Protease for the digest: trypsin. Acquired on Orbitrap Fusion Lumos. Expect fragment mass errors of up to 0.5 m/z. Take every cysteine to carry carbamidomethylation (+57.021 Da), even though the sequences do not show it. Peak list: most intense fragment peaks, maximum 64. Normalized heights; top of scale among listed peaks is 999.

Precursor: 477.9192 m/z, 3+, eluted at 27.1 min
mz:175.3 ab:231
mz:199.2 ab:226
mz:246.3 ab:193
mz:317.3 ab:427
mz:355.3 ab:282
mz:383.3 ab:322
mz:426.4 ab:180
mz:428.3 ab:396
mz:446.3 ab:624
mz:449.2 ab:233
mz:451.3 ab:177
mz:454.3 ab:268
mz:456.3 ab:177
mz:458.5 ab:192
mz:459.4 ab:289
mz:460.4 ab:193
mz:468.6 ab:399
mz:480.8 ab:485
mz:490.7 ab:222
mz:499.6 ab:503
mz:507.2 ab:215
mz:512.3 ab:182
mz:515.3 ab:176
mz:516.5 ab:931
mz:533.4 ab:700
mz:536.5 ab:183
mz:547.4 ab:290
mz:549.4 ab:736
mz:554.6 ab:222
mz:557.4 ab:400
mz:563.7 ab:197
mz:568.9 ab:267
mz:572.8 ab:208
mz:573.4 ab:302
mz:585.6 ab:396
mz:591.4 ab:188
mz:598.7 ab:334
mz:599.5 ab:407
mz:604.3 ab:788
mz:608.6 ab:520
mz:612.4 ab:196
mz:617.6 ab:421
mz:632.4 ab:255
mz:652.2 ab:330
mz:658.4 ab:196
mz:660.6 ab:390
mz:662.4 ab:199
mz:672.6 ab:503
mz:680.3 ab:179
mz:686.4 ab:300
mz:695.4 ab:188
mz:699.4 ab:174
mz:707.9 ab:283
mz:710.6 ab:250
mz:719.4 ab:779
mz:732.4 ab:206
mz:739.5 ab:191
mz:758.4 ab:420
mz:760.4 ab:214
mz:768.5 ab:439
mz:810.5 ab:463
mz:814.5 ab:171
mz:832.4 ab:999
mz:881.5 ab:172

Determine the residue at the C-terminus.
The residue is arginine (R).

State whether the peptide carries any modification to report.
No, nothing to report.

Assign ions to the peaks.
832.4 y8 | 516.5 y10 2+ | 604.3 y6 | 719.4 y7 | 533.4 y5 | 446.3 y4 | 608.6 y12 2+ | 480.8 y9 2+ | 317.3 y3 | 652.2 y13 2+ | 383.3 b4-H2O | 454.3 b5-H2O | 175.3 y1 | 572.8 y11 2+ | 246.3 y2 | 695.4 b7-H2O | 515.3 y5-H2O | 881.5 b9-H2O

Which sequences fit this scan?
ESALAKLDASEAAR
Match confidence: almost certain, 99%

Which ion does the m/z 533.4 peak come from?
m/z 533.4: y5, the last 5 residues (SEAAR), charge 1+.

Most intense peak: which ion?
m/z: 832.4 | Ion: y8 | Description: the last 8 residues (LDASEAAR), charge 1+